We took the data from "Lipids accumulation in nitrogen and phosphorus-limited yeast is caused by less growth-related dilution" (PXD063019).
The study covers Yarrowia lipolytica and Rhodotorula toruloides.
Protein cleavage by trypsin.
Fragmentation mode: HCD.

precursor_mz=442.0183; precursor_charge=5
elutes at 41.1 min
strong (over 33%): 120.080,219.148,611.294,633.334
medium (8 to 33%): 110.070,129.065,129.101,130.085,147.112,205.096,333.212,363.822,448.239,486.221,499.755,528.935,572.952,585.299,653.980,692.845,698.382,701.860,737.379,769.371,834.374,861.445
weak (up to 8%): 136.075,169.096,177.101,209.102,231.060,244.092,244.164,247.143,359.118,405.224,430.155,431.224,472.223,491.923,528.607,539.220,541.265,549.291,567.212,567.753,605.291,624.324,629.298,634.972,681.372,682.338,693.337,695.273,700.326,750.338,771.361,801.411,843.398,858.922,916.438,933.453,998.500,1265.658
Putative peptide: VFGADDQAHPAVHYLHN[Deamidated]SVK
Match confidence: confident
Calculated mass: 2205.0603 Da | Precursor mass error: -2.4 ppm | Matched intensity: 78% | Backbone bonds with an ion: 16 of 19
Assignments:
110.07,imm(H)
120.08,imm(F)
129.07,GA internal
129.10,y1-H2O
130.09,y1-NH3
136.08,imm(Y)
147.11,y1
169.10,PA internal
177.10,FG-CO internal
205.10,FG internal
209.10,AH internal
219.15,a2
231.06,DD internal
244.09,DQ internal
247.14,b2
333.21,y3
359.12,DDQ internal
405.22,HPAV internal
430.16,ADDQ internal
431.22,y7²⁺
448.24,y4
472.22,b5-H2O
491.92,y13³⁺
499.76,y8²⁺
541.27,b15³⁺
549.29,y9²⁺
572.95,y15³⁺
585.30,y5
611.29,y16³⁺
624.32,y11-H2O²⁺
633.33,y11²⁺
634.97,y17³⁺
653.98,y18³⁺
681.37,PAVHYL internal
698.38,y6
701.86,y12²⁺
737.38,y13²⁺
801.41,y14²⁺
858.92,y15²⁺
861.45,y7
916.44,y16²⁺
998.50,y8
1265.66,y11